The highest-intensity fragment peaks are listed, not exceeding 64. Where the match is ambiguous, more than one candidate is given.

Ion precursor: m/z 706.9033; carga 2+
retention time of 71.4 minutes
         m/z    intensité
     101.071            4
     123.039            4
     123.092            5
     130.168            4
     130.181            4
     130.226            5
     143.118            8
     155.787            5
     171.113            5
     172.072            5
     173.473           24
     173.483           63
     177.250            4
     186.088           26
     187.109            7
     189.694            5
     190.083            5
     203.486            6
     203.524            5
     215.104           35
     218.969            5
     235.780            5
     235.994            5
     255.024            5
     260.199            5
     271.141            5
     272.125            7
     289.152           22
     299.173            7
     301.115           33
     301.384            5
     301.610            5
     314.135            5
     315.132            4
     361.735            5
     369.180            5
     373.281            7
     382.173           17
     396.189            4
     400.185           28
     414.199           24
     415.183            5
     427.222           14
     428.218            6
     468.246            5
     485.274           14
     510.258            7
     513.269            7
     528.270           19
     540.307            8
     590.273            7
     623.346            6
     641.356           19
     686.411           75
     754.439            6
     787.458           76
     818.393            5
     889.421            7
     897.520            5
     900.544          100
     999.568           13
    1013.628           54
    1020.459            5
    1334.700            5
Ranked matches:
  VDGQIITPSEILK (prob. 0.99)
Error: -0.1 ppm | Matched intensity: 62% | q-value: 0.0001 | Taxon: Nitratidesulfovibrio vulgaris
Fragment ions: Imm-Q at 101.071 | int. GQ at 186.088 | a2 at 187.109 | b2 at 215.104 | y2 at 260.199 | b3 at 272.125 | int. GQI at 299.173 | int. DGQ at 301.115 | int. PSE at 314.135 | y3 at 373.281 | b4-H2O at 382.173 | b4 at 400.185 | int. DGQI at 414.199 | int. TPSE at 415.183 | int. PSEI at 427.222 | a5 at 485.274 | b5 at 513.269 | int. PSEIL at 540.307 | y6 at 686.411 | y7 at 787.458 | y8 at 900.544 | y9 at 1013.628

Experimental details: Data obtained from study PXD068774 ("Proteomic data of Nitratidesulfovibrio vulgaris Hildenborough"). Source species: Nitratidesulfovibrio vulgaris str. Hildenborough. Conditions of this sample: strain: Hildenborough DSM 644; material: whole cell pellet; treatment: no sulfamethoxazole; dose: 0 µM; medium: hydrogen, acetate, sulfate; time: day 31, late stationary phase; extract: tryptic digest of crude extract. Digested with trypsin. Fragmentation was carried out by HCD, with Orbitrap Fusion as the instrument.